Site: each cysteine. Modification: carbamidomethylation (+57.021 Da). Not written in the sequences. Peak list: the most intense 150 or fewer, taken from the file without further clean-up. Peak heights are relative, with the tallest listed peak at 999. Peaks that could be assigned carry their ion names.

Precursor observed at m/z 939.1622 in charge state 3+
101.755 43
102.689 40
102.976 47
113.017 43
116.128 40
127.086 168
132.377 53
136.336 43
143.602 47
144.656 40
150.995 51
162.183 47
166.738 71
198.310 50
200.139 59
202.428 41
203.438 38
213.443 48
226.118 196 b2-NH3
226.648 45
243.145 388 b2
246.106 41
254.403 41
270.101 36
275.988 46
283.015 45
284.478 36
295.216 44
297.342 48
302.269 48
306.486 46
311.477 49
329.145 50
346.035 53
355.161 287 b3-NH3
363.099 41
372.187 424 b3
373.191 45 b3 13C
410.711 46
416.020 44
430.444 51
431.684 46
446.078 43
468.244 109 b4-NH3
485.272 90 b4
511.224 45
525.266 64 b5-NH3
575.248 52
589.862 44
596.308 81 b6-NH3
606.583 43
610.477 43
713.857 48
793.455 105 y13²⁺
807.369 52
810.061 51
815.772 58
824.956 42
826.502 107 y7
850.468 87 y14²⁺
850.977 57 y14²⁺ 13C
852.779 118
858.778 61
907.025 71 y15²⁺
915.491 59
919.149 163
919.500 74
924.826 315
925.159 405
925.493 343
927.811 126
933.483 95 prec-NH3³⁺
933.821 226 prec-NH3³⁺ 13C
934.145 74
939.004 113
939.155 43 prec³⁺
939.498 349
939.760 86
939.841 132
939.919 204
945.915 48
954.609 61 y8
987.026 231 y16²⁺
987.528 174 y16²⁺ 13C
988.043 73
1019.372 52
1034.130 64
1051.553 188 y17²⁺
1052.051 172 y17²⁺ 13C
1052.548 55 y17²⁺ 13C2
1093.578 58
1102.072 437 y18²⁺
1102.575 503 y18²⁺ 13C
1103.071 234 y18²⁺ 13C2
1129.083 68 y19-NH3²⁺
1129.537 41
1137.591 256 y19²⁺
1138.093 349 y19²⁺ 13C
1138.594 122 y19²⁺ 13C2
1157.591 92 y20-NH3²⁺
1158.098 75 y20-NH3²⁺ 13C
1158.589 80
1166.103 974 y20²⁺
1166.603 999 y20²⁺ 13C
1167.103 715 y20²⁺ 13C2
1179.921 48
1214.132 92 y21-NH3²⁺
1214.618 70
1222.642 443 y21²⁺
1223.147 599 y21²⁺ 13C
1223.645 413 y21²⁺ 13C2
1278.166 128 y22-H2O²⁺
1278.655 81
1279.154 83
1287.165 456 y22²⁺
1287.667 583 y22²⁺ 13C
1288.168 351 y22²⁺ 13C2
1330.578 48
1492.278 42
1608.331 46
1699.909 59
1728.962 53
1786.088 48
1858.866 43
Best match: (carb)-AKELGATECINPQDYKKPIQEVLK
Confidence: high, 95%
Mods: carbamylation on the N-terminus; Monoisotopic mass: 2814.4586 Da; Precursor error: +2.2 ppm; Residues the ladder does not order: A1-K2, P12-K16, P18-K24

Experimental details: In terms of species, the sample is from Homo sapiens. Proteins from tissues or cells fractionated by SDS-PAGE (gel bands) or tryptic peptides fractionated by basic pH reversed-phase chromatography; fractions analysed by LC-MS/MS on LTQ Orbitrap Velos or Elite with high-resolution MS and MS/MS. Sample conditions: clinical group: histologically normal; time: adult; material: liver; extract: SDS-PAGE gel protein fractionation; method: gel fractionation, LTQ Orbitrap Velos; fraction: 05. Peptides were produced with trypsin as the protease. Fragmentation: HCD.